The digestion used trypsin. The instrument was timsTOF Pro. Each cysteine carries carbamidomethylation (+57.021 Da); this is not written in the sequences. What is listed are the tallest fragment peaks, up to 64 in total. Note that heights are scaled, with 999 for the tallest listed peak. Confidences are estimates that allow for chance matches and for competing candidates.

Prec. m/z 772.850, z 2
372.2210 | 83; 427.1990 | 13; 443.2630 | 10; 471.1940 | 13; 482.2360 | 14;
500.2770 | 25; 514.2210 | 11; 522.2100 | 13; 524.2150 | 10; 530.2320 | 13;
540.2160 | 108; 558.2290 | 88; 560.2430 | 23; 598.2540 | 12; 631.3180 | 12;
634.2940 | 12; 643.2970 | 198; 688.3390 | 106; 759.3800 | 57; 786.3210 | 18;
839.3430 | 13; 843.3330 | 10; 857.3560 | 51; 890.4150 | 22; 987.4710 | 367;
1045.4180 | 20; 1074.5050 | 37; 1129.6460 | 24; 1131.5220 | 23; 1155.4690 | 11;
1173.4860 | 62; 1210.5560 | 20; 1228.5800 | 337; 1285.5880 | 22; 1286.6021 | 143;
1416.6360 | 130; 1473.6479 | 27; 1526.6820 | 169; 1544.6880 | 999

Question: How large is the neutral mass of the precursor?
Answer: Evaluating 2 × (m/z − 1.00728) gives 1543.685 Da.

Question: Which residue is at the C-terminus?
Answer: It is lysine (K).

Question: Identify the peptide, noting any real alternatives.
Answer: AGMGPGSPMAGMGAPQK
Confidence: 0.99

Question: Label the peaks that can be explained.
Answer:
y3 372.2210
y4 443.2630
b6 471.1940
y5 500.2770
a7 530.2320
b7-H2O 540.2160
b7 558.2290
y6 631.3180
y14-H2O++ 634.2940
y14++ 643.2970
y7 688.3390
y8 759.3800
b9 786.3210
b10-H2O 839.3430
b10 857.3560
y9 890.4150
y10 987.4710
b12 1045.4180
y11 1074.5050
y12 1131.5220
b14-H2O 1155.4690
b14 1173.4860
y13-H2O 1210.5560
y13 1228.5800
y14 1285.5880
y15 1416.6360
y16 1473.6479
p 1544.6880

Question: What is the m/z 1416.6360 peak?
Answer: m/z: 1416.6360 | Ion: y15 | Description: the last 15 residues (MGPGSPMAGMGAPQK), charge 1+

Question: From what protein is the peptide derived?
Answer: Mitochondrial import receptor subunit TOM40 (PDIGIT_LOCUS5689, A0A9W4XPI5), residues 267 to 283.